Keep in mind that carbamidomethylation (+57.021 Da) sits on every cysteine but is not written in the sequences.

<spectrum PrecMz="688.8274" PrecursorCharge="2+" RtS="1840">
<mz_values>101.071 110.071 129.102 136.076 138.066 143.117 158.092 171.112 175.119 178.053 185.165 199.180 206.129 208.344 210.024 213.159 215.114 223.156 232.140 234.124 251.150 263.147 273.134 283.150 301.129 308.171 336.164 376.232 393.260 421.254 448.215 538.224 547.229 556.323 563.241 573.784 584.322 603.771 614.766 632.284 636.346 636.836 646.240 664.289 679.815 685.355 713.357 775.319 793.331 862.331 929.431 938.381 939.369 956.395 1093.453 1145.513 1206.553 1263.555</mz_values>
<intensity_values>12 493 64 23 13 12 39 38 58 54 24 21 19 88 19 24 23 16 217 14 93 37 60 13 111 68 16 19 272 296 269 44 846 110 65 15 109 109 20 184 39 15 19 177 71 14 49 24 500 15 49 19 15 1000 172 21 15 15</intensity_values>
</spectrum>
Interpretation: LGLHYETDSEGR [99%]
Theoretical neutral mass: 1375.6368 Da
Precursor error: +2.5 ppm
Protein match: Protein translocase subunit SecA (secA, A0A9R0NSB5)
Order taken from the database: S9-E10
Assignments: 110.071 H immonium, 136.076 Y immonium, 143.117 a2, 158.092 y1-NH3, 171.112 b2, 175.119 y1, 215.114 y2-NH3, 223.156 LH-CO internal, 232.140 y2, 251.150 LH internal, 273.134 HY-CO internal, 301.129 HY internal, 308.171 GLH internal, 393.260 a4, 421.254 b4, 448.215 y4, 538.224 y9-H2O²⁺, 547.229 y9²⁺, 556.323 a5, 563.241 y5, 584.322 b5, 603.771 y10²⁺, 632.284 y11²⁺, 664.289 y6, 679.815 p-H2O²⁺, 713.357 b6, 775.319 y7-H2O, 793.331 y7, 929.431 b8, 938.381 y8-H2O, 939.369 y8-NH3, 956.395 y8, 1093.453 y9, 1145.513 b10, 1263.555 y11

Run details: Species: Amycolatopsis mediterranei S699. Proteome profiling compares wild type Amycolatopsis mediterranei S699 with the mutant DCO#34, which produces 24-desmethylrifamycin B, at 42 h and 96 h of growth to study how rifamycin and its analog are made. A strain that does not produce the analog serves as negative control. Experimental condition: material: cells. Proteins were digested with trypsin. Mass spectrometer used: Q Exactive.